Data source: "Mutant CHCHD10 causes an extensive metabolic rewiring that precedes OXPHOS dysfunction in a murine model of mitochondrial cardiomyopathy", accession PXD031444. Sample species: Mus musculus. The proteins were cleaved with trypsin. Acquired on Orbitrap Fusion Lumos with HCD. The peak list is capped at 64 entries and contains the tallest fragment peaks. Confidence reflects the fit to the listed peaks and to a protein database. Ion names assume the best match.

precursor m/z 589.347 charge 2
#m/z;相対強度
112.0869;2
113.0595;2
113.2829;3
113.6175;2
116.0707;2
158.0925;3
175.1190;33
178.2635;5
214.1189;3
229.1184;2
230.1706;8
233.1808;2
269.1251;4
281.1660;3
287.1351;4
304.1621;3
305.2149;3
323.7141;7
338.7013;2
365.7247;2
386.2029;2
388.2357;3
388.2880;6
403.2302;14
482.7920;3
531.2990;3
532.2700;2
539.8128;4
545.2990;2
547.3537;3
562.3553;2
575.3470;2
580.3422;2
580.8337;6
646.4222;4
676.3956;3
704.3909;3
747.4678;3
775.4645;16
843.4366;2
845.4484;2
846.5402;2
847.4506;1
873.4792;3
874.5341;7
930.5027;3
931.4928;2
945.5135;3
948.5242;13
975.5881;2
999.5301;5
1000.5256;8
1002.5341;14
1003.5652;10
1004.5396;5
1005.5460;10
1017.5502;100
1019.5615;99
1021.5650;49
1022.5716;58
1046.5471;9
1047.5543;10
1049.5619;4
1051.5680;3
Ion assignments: {"y1": 175.1190, "y2": 304.1621, "y3": 403.2302, "y4": 532.2700, "y5++": 482.7920, "y6++": 539.8128, "b2": 214.1189, "b3": 646.4222, "b4": 775.4645, "b4++": 388.2357, "b5": 874.5341, "y1-NH3": 158.0925, "y2-NH3": 287.1351, "y3-NH3": 386.2029, "y6-NH3++": 531.2990, "a4": 747.4678, "a5": 846.5402, "precursor-H2O++": 580.3422, "precursor-NH3++": 580.8337, "int NK(+304.21)E": 676.3956, "R-NH3 immonium": 112.0869, "tag ion": 305.2149}
Proposed peptide: VNK(+304.21)EVER
Probability correct: 99%
Share of listed intensity explained: 21%
Bond coverage: 6 of 6
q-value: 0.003